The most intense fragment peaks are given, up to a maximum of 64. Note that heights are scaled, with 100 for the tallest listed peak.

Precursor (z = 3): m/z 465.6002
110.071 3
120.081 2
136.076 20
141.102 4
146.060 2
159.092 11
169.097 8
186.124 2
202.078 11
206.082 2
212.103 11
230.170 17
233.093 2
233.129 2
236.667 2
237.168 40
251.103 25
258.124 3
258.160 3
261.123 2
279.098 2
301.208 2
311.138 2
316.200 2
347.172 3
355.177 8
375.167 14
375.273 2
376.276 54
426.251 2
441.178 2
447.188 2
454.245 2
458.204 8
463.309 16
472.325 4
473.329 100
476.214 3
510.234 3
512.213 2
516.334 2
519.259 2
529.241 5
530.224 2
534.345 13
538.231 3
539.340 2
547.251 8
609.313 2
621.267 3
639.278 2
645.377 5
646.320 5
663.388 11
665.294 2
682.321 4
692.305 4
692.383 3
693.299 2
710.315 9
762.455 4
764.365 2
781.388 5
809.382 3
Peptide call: YPNYTAVIPK[TMT6plex]
P(correct): 0.99
Alternatives: nothing close
Mods: a TMT 6/10/11-plex tag on K10
Chemical formula: C64[13C]4H104N13[15N]O17
Calculated mass: 1393.7808 Da
Observed mass: 1393.779 Da
Interpreted peaks: y1 +K[TMT6plex] = 376.276, y2 +P = 473.329, y2++ = 237.168, b2 +YP = 261.123, b3 +N = 375.167, b4 +Y = 538.231, b5 +T = 639.278, b6 +A = 710.315, b7 +V = 809.382, b5-H2O = 621.267, b6-H2O = 692.305, a2 = 233.129, a3 = 347.172, a4 = 510.234, a6 = 682.321, a7 = 781.388, int(PN) = 212.103, int(PNYT) = 476.214, int(PNYTA) = 547.251, int(PNYTAV) = 646.320, immonium Y = 136.076, whole tag = 230.170

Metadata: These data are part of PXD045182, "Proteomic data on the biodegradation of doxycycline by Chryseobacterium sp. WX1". Material from Chryseobacterium sp. P567 was analysed. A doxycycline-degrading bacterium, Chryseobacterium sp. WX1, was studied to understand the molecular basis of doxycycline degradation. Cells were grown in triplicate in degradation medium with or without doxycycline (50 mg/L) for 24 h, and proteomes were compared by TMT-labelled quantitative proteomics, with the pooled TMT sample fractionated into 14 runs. Experimental condition: strain: WX1; material: cells; time: 24 h; medium: doxycycline degradation medium. The proteins were cleaved with trypsin. The instrument was Orbitrap Exploris 480, and the fragmentation method was HCD.